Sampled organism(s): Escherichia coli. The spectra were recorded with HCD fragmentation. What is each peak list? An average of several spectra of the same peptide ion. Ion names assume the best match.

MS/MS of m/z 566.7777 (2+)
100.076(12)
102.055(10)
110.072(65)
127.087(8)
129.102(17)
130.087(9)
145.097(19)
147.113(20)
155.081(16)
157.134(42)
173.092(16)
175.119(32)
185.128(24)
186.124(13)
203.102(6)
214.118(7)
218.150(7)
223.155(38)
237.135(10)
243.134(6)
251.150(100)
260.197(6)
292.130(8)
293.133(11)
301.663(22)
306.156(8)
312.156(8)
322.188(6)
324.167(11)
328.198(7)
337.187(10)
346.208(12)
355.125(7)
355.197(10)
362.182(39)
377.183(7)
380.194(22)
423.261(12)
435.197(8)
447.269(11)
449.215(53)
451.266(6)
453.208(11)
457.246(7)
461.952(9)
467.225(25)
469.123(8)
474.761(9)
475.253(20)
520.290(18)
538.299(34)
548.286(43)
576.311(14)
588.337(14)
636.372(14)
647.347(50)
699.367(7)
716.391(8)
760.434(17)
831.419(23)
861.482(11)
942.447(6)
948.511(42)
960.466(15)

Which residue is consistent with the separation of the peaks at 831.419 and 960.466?
The observed gap, 129.047, agrees with the residue mass of glutamate (E), 129.043.

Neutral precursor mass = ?
1131.541 Da, i.e. (m/z − 1.00728) × 2.

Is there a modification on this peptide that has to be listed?
Modifications to report: none.

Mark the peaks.
147.113: y1+
218.150: y2+
346.208: y3+
475.253: y4+
588.337: y5+
716.391: y6+
831.419: y7+
960.466: y8+
173.092: b2+
129.102: y1-H2O+
130.087: y1-NH3+
328.198: y3-H2O+
457.246: y4-H2O+
699.367: y6-NH3+
942.447: y8-H2O+
155.081: b2-H2O+
145.097: a2+
102.055: imm E

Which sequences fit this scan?
ATEDQLEQAK
Match probability: 99%

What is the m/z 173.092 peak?
Ion b2+ is the peak at m/z 173.092: the first 2 residues (AT), charge 1+.

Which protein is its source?
Protease 3 (ptrA, P05458), residues 629 to 638.

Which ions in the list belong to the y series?
y1, y2, y3, y4, y5, y6, y7 and y8.

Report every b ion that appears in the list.
b2.